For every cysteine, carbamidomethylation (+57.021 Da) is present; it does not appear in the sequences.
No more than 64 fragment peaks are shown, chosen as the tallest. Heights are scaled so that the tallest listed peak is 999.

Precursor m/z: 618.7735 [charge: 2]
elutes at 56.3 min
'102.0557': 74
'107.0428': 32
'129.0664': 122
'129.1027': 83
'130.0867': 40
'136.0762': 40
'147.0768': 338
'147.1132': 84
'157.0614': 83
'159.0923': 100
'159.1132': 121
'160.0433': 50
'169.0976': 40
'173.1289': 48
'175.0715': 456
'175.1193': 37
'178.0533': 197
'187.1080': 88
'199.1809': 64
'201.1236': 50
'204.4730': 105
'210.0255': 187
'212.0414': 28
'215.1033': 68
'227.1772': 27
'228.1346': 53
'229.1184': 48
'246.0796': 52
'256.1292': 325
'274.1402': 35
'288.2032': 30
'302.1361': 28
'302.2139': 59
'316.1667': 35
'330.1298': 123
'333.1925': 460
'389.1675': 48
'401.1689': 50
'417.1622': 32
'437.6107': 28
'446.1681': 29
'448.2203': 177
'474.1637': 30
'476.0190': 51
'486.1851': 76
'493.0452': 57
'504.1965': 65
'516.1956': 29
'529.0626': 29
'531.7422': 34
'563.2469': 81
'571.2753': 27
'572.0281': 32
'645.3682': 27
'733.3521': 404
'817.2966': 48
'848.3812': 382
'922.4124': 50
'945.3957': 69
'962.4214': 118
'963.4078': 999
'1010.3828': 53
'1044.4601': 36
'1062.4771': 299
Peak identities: y1-H2O 129.1027 | y1-NH3 130.0867 | a2 147.0768 | y1 147.1132 | b2-H2O 157.0614 | immonium W 159.0923 | internal SV-CO 159.1132 | internal SV-H2O 169.0976 | b2 175.0715 | internal SV 187.1080 | internal DI-CO 201.1236 | internal VN(+0.98) 215.1033 | internal DI 229.1184 | b3-H2O 256.1292 | b3 274.1402 | internal SVN(+0.98) 302.1361 | y2-NH3 316.1667 | internal VN(+0.98)D 330.1298 | y2 333.1925 | b4 389.1675 | internal N(+0.98)DIG 401.1689 | internal SVN(+0.98)D 417.1622 | y3 448.2203 | internal GDDW 474.1637 | b5-H2O 486.1851 | b5 504.1965 | y9++ 531.7422 | y4 563.2469 | y6 733.3521 | y7 848.3812 | y8-H2O 945.3957 | y8 963.4078 | y9-H2O 1044.4601 | y9 1062.4771
Best candidate: SSVN(+0.98)DIGDDWK
Estimated confidence: firm, 99%
Matched intensity: 75%; Backbone bonds with an ion: 8 of 10; Organism: Gallus gallus

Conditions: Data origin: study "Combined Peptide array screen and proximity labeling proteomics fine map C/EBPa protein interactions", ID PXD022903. Species sampled: Homo sapiens. Recorded for this sample: strain: NB4; material: cells; extract: neutravidin pulldown of biotinylated proteins; method: BioID, label-free DDA, Q Exactive HF-X. Enzyme: trypsin. The spectra were recorded with HCD fragmentation.